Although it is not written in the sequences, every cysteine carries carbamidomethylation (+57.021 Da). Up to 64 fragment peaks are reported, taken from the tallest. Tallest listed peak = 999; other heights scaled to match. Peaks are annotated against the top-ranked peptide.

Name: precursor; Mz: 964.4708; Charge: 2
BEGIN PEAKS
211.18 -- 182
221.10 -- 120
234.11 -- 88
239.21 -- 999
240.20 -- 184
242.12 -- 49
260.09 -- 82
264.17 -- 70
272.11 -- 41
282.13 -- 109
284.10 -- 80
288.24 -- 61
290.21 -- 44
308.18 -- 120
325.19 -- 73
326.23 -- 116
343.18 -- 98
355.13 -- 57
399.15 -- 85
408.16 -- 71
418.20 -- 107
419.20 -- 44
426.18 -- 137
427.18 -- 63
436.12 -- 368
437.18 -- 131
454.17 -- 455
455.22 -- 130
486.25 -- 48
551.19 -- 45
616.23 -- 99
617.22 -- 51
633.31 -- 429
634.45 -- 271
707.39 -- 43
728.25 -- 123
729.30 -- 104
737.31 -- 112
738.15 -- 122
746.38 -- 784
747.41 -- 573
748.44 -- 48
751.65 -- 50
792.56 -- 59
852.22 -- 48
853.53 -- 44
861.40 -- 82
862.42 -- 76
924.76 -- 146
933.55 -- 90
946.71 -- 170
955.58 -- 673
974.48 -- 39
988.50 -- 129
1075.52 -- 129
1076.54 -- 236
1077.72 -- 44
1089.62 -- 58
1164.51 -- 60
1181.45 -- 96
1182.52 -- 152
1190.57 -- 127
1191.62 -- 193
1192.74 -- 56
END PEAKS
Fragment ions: 211.18 (a2); 221.10 (b2-H2O); 239.21 (b2); 288.24 (y2); 308.18 (b3-H2O); 326.23 (b3); 418.20 (y3-NH3 or b8-H2O(2+)); 616.23 (y5-NH3); 617.22 (y5-NH3 13C); 633.31 (y5); 728.25 (y6-H2O or y13-H2O(2+)); 737.31 (y13(2+)); 738.15 (b7); 746.38 (y6); 861.40 (y7); 955.58 (precursor-H2O(2+)); 974.48 (y8); 1075.52 (y9); 1164.51 (b11-H2O); 1182.52 (b11); 1190.57 (y10)
Candidate peptides:
* HTSQ[Deamidated]PADDTLDIPTFLR (fairly high)
Cleavages seen: 10 of 16
Protein match: Cell division protein FtsZ (ftsZ, P17865)
Location: 360-376
Organism: Bacillus subtilis
Observed mass: 1926.927 Da
Residues the ladder does not order: H1-T2, P5-D7, P13-F15, L16-R17

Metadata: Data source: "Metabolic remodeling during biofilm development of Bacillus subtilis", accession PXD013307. This sample is of Bacillus subtilis subsp. subtilis NCIB 3610 = ATCC 6051 = DSM 10 origin. Sample conditions: strain: NCIB 3610; material: pellicle biofilm cells; time: 32 h. The enzyme used for digestion was trypsin. Ion dissociation was performed by HCD. Fragment m/z values are accurate only to about 0.5.